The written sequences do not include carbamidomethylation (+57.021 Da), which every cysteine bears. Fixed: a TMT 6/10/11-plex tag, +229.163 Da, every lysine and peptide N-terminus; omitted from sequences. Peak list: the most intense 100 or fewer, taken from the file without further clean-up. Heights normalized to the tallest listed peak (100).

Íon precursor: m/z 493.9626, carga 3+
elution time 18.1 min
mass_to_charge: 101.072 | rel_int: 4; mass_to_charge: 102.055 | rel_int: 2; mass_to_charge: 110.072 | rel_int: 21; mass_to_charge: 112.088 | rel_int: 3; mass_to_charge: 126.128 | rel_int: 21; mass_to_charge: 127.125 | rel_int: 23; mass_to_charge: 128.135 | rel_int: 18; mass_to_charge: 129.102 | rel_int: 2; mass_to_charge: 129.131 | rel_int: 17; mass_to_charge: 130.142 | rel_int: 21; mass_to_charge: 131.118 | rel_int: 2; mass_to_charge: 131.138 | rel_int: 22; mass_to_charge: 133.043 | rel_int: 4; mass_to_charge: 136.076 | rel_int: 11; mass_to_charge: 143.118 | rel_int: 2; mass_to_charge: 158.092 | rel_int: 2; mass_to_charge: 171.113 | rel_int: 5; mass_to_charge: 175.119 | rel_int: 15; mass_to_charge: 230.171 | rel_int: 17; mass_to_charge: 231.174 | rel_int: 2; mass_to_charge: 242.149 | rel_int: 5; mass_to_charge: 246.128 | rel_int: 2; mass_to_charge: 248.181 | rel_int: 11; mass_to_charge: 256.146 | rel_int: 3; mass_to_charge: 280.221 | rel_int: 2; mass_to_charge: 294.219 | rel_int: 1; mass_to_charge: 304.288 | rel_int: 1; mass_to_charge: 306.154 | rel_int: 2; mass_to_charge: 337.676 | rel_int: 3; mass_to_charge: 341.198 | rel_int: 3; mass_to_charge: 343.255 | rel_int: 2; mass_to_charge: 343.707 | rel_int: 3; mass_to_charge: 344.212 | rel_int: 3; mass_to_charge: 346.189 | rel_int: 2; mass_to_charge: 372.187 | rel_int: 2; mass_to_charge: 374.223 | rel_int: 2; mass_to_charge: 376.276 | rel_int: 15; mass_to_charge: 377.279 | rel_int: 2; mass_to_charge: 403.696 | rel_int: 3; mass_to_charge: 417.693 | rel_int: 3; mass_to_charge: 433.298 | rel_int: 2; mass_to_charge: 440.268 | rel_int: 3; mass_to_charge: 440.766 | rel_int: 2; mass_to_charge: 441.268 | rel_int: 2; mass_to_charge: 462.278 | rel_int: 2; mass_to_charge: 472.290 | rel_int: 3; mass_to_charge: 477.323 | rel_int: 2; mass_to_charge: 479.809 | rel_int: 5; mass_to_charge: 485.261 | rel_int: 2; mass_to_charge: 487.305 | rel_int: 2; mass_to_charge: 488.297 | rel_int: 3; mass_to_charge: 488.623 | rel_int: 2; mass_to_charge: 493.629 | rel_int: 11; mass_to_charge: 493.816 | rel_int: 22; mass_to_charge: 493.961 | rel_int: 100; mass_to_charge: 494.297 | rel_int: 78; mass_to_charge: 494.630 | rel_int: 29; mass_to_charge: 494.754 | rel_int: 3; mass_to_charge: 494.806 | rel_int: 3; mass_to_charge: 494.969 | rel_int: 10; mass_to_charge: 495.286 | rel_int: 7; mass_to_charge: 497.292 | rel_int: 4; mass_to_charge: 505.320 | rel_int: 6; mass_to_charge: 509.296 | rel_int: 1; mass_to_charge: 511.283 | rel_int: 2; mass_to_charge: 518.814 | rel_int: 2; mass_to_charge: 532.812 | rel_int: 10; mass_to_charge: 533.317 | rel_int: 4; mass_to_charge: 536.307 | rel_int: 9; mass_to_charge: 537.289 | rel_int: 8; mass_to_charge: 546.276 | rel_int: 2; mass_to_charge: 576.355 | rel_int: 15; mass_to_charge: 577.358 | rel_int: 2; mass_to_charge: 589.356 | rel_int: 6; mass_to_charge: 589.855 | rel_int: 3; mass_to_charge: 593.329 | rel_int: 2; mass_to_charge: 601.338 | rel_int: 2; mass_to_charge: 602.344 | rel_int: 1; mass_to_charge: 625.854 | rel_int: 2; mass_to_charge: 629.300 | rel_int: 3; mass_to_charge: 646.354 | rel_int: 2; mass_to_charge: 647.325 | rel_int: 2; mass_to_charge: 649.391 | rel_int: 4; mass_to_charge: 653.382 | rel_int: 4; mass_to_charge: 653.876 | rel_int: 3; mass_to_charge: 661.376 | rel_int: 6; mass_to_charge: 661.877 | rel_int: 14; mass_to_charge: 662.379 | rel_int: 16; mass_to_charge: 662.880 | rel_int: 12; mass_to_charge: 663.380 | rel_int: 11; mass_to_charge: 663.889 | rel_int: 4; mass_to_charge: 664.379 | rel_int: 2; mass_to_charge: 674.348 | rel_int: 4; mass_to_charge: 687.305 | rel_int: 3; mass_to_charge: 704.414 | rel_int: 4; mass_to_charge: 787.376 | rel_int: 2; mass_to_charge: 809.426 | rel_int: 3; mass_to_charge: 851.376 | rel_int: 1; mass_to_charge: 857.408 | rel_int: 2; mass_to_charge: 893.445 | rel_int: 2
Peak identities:
- Imm-Q, 101.072
- Imm-E, 102.055
- Imm-R-NH3, 112.088
- reporter ion, 126.128
- reporter ion, 127.125
- reporter ion, 128.135
- reporter ion, 129.131
- reporter ion, 130.142
- reporter ion, 131.138
- Imm-Y, 136.076
- y1-NH3, 158.092
- y1, 175.119
- intact tag, 230.171
- intact tag isotope, 231.174
- b1++, 294.219
- b3++, 440.268
- b3++ isotope, 440.766
- b3++ 2nd isotope, 441.268
- y4, 487.305
- prec+++, 493.961
- prec+++ isotope, 494.297
- prec+++ 2nd isotope, 494.630
- prec+++ 3rd isotope, 494.969
- b4++, 497.292
- b5++, 532.812
- b5++ isotope, 533.317
- b6++, 589.356
- b6++ isotope, 589.855
- y5, 601.338
- y5 isotope, 602.344
- b7++, 653.382
- y7, 893.445
Suggested sequence: KYENAIQR
Confidence in the match: 98%
Mods: only the fixed ones
Calculated monoisotopic mass: 1478.8611 Da
Explained intensity: 58%
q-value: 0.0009
From protein: Arylsulfatase K (Arsk, Q32KJ2)
Species: Rattus norvegicus
Stretches of unproven order: Y2-E3
Probable co-eluting peptide: GSYHCICK, 3+, precursor 494.93. Ions: b2 374.223, y1 376.276, y2 536.307, b3 537.289, y3 649.391, b4 674.348, y4 809.426

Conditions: The analysed material came from Rattus norvegicus. The proteins underwent trypsin digestion. Fragmentation: HCD; instrument: Q Exactive HF.